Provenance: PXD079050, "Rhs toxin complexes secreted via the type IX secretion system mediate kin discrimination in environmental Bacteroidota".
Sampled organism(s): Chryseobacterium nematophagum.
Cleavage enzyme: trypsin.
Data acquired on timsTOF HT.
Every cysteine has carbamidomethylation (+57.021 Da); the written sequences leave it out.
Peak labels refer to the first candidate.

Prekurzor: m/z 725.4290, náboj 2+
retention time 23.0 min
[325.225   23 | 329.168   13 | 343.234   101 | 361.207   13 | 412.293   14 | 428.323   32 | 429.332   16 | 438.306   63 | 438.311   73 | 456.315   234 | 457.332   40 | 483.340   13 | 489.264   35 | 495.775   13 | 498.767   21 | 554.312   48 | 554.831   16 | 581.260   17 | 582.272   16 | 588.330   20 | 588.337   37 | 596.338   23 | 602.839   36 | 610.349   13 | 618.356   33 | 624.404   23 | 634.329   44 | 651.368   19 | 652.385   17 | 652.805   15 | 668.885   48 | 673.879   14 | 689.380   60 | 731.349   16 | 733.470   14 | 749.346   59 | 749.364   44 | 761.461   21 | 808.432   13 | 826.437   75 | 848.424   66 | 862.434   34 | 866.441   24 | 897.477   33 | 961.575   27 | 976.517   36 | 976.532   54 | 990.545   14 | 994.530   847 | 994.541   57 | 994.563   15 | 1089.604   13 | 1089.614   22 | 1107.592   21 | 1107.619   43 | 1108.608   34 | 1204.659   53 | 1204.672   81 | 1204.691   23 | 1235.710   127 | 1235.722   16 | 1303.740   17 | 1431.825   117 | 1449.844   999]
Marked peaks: none made
Peptide call: not identified